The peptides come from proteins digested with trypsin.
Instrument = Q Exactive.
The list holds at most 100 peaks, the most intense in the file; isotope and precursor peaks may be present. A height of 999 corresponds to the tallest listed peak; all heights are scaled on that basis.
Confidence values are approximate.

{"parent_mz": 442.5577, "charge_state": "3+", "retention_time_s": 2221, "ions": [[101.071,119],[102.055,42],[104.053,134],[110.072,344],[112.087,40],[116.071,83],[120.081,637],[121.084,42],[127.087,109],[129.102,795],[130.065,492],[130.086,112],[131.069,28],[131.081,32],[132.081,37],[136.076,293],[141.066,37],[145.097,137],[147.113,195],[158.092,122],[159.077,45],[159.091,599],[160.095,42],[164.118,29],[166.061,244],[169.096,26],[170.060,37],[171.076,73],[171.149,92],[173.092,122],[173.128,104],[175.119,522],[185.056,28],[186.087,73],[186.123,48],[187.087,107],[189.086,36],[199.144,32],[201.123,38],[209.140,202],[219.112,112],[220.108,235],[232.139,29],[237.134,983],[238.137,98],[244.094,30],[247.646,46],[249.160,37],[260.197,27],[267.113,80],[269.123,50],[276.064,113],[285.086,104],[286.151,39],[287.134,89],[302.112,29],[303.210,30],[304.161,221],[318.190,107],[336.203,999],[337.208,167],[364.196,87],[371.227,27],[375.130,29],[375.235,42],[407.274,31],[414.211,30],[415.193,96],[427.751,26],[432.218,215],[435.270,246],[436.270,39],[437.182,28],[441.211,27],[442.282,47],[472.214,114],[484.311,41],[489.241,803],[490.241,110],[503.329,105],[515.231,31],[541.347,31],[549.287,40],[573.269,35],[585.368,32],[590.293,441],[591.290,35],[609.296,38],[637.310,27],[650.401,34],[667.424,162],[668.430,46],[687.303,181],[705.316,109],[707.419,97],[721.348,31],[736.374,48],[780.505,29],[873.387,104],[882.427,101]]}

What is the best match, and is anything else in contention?
  VHVVWDTGQER - 99%

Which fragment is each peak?
336.20 is b(3), 237.13 is b(2), 489.24 is y(4), 159.09 is immonium W, 175.12 is y(1), 590.29 is y(5), 110.07 is immonium H, 435.27 is b(4), 304.16 is y(2), 432.22 is y(3), 209.14 is a(2), 687.30 is y(6)-H2O, 337.21 is b(3) M+1, 158.09 is y(1)-NH3, 101.07 is immonium Q, 472.21 is y(4)-NH3, 490.24 is y(4) M+1, 705.32 is y(6), 318.19 is b(3)-H2O, 873.39 is y(7)-H2O, 238.14 is b(2) M+1, 415.19 is y(3)-NH3, 171.15 is int VV-CO, 287.13 is y(2)-NH3, 186.09 is int GQ, 736.37 is b(6), 159.08 is int TG, 102.06 is immonium E, 160.10 is immonium W M+1, 112.09 is immonium R-NH3, 436.27 is b(4) M+1, 286.15 is y(2)-H2O, 141.07 is int TG-H2O, 131.08 is int TG-CO, 199.14 is int VV, 407.27 is a(4), 414.21 is y(3)-H2O, 302.11 is int WD

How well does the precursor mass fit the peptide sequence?
Taking 442.5581 as the calculated m/z, the error equals -0.8 ppm.

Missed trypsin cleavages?
Count: 0.

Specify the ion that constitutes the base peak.
It is b(3) at m/z 336.203: the first 3 residues (VHV), charge 1+.

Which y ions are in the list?
y1, y2, y3, y4, y5 and y6.